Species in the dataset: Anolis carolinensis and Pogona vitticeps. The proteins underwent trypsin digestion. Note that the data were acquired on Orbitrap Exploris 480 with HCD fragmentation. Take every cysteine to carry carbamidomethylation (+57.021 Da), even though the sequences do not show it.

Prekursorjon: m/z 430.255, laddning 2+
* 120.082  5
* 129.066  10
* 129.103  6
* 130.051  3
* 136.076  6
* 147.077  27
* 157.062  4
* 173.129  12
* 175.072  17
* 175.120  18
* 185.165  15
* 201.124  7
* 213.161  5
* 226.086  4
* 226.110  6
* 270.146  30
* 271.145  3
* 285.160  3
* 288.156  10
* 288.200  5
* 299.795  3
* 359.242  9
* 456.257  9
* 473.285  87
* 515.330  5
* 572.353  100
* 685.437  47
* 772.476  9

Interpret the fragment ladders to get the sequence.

The precursor's neutral mass is 858.495 Da, given m/z 430.255 and charge 2+.

y ladder (C-terminus first), start = water + proton (19.018):
y1 175.120: +156.102 = R
y2 288.200: +113.080 = L/I
y3 359.242: +71.042 = A
y4 473.285: +114.043 = N
y5 572.353: +99.068 = V
y6 685.437: +113.084 = L/I
y7 772.476: +87.039 = S
Delta (MH+ - last y): 87.03 = S

b ladder, read from the N-terminal end, beginning with a proton (1.007):
b2 175.072: +174.065 = possibly S + S
b3 288.156: +113.084 = L/I

Peptide matched to the spectrum: SSLVNALR, computed mass 858.492 Da. These steps cannot tell L from I.

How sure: 0.99
Identified fragments: {"572.35": "y5", "473.29": "y4", "685.44": "y6", "270.15": "b3-H2O", "147.08": "a2", "175.12": "y1", "175.07": "b2", "185.17": "int LV-CO", "173.13": "int SL-CO", "288.16": "b3", "359.24": "y3", "772.48": "y7", "456.26": "y4-NH3", "201.12": "int SL", "213.16": "int LV", "288.20": "y2", "157.06": "b2-H2O", "285.16": "int VNA"}